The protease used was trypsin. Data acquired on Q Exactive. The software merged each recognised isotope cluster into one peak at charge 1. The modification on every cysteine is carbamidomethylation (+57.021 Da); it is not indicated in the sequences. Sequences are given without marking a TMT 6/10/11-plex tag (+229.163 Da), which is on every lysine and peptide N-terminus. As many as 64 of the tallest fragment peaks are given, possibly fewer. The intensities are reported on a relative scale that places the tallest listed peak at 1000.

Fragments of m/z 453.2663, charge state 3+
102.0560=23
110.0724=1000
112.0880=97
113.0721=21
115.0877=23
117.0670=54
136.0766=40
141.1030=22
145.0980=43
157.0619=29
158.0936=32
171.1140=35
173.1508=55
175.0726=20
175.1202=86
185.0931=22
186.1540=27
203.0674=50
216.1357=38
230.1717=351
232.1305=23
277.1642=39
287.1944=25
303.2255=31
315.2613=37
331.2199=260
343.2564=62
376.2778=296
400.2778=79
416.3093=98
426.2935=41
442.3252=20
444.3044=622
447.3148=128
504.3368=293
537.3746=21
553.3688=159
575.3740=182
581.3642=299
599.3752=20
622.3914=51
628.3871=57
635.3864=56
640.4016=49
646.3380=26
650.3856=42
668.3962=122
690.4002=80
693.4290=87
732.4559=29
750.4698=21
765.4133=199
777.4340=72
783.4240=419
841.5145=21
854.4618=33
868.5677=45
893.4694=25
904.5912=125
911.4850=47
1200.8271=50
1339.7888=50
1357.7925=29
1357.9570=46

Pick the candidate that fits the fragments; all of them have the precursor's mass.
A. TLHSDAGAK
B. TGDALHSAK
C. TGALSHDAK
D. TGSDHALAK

A, namely TLHSDAGAK.

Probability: 0.99
Explained peaks:
- 376.2778: y1
- 447.3148: y2
- 504.3368: y3
- 575.3740: y4
- 690.4002: y5
- 777.4340: y6
- 331.2199: b1
- 444.3044: b2
- 581.3642: b3
- 668.3962: b4
- 783.4240: b5
- 854.4618: b6
- 911.4850: b7
- 426.2935: b2-H2O
- 650.3856: b4-H2O
- 765.4133: b5-H2O
- 893.4694: b7-H2O
- 303.2255: a1
- 416.3093: a2
- 553.3688: a3
- 640.4016: a4
- 1357.7925: precursor
- 175.0726: internal-SD-CO
- 203.0674: internal-SD
- 110.0724: immonium H
- 230.1717: tag ion